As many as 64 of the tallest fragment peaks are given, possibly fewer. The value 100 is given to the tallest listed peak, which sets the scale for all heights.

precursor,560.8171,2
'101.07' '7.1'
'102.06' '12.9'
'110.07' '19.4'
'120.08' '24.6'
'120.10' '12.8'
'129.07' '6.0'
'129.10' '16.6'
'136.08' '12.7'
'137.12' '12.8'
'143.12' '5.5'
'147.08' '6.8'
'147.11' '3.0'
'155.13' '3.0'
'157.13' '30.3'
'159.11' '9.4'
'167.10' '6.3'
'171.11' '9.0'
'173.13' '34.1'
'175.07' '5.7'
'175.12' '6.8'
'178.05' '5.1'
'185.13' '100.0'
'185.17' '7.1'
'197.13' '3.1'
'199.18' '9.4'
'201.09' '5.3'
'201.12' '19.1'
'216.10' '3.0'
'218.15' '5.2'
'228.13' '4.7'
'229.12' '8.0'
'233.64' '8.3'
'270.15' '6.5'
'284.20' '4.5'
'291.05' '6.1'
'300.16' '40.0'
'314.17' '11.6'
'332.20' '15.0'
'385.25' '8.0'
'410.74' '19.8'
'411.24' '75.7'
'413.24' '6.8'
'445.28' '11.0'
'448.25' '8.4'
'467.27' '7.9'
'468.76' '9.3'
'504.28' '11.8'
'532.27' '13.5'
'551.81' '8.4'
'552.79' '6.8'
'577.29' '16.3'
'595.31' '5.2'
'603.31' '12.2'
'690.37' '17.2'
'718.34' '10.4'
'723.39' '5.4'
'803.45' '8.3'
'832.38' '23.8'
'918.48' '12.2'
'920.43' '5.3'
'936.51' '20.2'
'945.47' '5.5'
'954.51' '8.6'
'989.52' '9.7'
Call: LADLIER[Label:13C(6)15N(4)]DR[Label:13C(6)15N(4)] [0.99]
PTMs: a heavy SILAC label on R7 and a heavy SILAC label on R9
Elemental formula: C34[13C]12H81N7[15N]8O16
Share of listed intensity explained: 47%
Backbone bonds with an ion: 7 of 8
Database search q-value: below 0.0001
Precursor neutral mass: 1119.620 Da
Stretches of unproven order: E6-R7
Annotation: 102.06 immonium E; 157.13 a(2); 185.13 b(2); 201.12 internal DL-CO; 229.12 internal DL; 300.16 b(3); 385.25 a(4); 411.24 b(7)++; 413.24 b(4); 448.25 y(3)-H2O; 468.76 b(8)++; 504.28 y(8)++; 551.81 parent-H2O++; 595.31 y(4); 690.37 y(5)-H2O; 918.48 b(8)-H2O; 936.51 b(8); 989.52 y(8)-H2O

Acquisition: Experimental condition: organism: Homo sapiens; hepatitis C virus; strain: Huh7.5; material: cell lysate streptavidin pull-down; extract: biotinylated proteins, streptavidin enrichment, in-gel trypsin digest. enzyme=trypsin. Instrument and fragmentation method: Q Exactive, HCD.